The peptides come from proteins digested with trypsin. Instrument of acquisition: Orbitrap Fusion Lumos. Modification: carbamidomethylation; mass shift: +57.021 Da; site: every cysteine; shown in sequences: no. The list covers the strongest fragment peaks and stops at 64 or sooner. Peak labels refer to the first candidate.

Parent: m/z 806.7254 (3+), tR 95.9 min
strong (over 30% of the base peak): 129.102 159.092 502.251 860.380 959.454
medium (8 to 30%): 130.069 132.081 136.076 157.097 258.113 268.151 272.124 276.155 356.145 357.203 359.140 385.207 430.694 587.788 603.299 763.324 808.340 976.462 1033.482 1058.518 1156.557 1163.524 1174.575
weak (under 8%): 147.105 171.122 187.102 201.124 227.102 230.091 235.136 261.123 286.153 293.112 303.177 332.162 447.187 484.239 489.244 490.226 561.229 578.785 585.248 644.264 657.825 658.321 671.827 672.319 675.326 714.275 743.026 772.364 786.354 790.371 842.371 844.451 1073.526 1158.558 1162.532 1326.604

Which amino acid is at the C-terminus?
That is lysine (K).

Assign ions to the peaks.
{"y7": 860.380, "immonium W": 159.092, "y4": 502.251, "a2": 129.102, "y8": 959.454, "y7 2+": 430.694, "b3": 272.124, "b11": 1174.575, "y2-NH3 2+": 130.069, "y5": 603.299, "y2": 276.155, "y9": 1058.518, "int. PCT": 359.140, "immonium Y": 136.076, "b11-H2O": 1156.557, "y6": 763.324, "int. PEE": 356.145, "b4": 385.207, "b2": 157.097, "b11 2+": 587.788, "b10": 1073.526, "int. PYAD": 447.187, "int. PCTPEE": 714.275, "b11-H2O 2+": 578.785, "int. PYA": 332.162, "int. PE": 227.102, "int. WV": 286.153, "y7-H2O": 842.371, "b12-NH3 2+": 672.319, "y4-H2O": 484.239, "b8": 844.451, "int. PY": 261.123, "b12-H2O 2+": 671.827, "int. PYADN": 561.229}

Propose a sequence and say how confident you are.
GVDLKPYADNTWVVPCTPEEK 99%

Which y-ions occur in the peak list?
y2, y4, y5, y6, y7, y8 and y9.